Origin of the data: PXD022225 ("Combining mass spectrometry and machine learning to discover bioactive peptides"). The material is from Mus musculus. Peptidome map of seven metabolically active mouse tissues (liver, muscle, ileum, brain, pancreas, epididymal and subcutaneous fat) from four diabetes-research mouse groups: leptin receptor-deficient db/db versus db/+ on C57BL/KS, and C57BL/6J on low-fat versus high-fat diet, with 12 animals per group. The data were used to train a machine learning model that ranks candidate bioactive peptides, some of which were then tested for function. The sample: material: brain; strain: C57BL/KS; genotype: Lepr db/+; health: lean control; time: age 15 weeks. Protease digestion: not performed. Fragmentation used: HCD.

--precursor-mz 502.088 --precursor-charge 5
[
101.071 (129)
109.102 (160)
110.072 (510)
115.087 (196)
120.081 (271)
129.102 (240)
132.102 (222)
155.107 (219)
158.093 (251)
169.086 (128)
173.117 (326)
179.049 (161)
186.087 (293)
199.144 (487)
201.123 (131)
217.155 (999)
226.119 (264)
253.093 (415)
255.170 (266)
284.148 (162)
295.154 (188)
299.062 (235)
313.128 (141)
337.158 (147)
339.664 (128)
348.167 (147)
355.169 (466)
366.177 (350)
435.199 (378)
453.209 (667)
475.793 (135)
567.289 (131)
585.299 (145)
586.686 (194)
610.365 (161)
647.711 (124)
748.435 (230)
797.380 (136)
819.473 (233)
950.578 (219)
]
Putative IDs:
- HDISPQAPTHFLVIPKKHISQI: 0.90
Elemental formula: C116H184N32O30 | Calculated mass: 2505.3856 Da | Share of listed intensity explained: 38% | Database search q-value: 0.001 | Protein match: Adenosine 5'-monophosphoramidase HINT1 (Hint1, P70349) | Species: Mus musculus | Precursor neutral mass: 2505.404 Da | Order not fixed by the main ion series: H1-D2, P5-Q6, P8-I14, P15-Q21
Peak labels: immonium Q (101.071), immonium H (110.072), immonium F (120.081), y1 (132.102), b2 (253.093), b6^2 (339.664), b3-18 (348.167), b3 (366.177), b4-18 (435.199), b4 (453.209), y8^2 (475.793), y15^3 (586.686), y16^3 (610.365), y8 (950.578)